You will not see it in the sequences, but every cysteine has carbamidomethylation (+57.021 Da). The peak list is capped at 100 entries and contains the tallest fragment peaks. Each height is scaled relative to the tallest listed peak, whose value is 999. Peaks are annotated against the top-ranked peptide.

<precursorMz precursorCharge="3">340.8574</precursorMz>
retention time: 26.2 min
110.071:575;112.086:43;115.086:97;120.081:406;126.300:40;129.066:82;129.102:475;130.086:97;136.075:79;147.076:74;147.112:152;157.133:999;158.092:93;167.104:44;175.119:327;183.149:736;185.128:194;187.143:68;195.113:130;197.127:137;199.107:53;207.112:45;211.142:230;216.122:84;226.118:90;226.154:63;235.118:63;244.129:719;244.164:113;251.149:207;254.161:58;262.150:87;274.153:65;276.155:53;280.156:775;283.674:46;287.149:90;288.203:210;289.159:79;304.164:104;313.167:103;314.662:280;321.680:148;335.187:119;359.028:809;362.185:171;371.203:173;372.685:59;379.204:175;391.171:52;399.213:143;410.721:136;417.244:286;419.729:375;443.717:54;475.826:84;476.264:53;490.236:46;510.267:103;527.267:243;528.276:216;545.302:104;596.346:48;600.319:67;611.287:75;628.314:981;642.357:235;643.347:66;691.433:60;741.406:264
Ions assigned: immonium H = 110.071 | immonium R-NH3 = 112.086 | y1-NH3 = 158.092 | y1 = 175.119 | y2 = 288.203 | y5-NH3(2+) = 313.167 | y5(2+) = 321.680 | precursor-NH3(3+) = 335.187 | b3-NH3 = 362.185 | b3 = 379.204 | y3 = 417.244 | b4 = 476.264 | y4-NH3 = 528.276 | y4 = 545.302 | y5 = 642.357
Best match: QIHPQELR, high
Modifications: none; Calculated monoisotopic mass: 1019.5512 Da; Precursor error: -0.8 ppm; Explained intensity: 21%; Protein: DNA damage-binding protein 1 (Ddb1, A0A9J7FL88); Location: 532-539; Organism: Cricetulus griseus; Measured neutral mass: 1019.550 Da; Residues the ladder does not order: Q1-H3

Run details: The sample comes from Cricetulus griseus. Experimental condition: strain: CHO-K1 (monoclonal antibody producing); material: cells; medium: SFM-II; treatment: 37 °C (no shift). Enzymatic digestion was performed using trypsin. These are HCD spectra acquired on Orbitrap Eclipse.